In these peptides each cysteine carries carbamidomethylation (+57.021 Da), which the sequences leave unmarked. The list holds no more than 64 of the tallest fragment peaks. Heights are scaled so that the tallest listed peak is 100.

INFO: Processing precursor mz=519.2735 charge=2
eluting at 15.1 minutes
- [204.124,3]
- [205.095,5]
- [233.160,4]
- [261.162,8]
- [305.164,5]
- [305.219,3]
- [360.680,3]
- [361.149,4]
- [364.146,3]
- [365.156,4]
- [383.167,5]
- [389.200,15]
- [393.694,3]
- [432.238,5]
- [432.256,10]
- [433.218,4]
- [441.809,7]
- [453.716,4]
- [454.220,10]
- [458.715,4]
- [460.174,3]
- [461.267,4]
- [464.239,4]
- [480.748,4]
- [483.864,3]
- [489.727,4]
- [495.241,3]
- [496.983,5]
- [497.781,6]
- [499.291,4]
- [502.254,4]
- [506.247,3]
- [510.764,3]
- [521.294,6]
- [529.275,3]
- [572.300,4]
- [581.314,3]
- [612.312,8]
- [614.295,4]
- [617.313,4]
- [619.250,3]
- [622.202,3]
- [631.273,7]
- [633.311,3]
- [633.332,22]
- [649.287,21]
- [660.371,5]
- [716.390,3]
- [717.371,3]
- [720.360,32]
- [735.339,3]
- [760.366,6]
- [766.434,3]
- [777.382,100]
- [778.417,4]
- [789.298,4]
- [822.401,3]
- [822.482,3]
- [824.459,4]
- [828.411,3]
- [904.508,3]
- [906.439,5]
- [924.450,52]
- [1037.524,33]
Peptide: LFGSSNERK
Certainty: confident, 99%
Chemical formula: C44H72N14O15
Calculated mass: 1036.5302 Da
Error: +2.2 ppm
Backbone bonds with an ion: 6 of 8
Protein match: Protein translocase subunit SecA (secA, B8H392)
Neutral mass: 1036.532 Da
Residues the ladder does not order: S5-N6, R8-K9
Interpreted peaks: [(777.382, "y7"), (924.450, "y8"), (720.360, "y6"), (633.332, "y5"), (389.200, "y7²⁺"), (454.220, "y8-NH3²⁺"), (432.256, "y3"), (261.162, "b2"), (760.366, "y7-NH3"), (906.439, "y8-H2O"), (205.095, "FG internal"), (510.764, "p-NH3²⁺"), (360.680, "y6²⁺"), (529.275, "y4-NH3"), (735.339, "b7")]

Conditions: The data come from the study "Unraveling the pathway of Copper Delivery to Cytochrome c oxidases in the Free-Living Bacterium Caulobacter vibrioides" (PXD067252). Biological source: Caulobacter vibrioides NA1000. Recorded for this sample: strain: NA1000; material: whole cells. Proteins were digested with trypsin. Run on timsTOF Pro.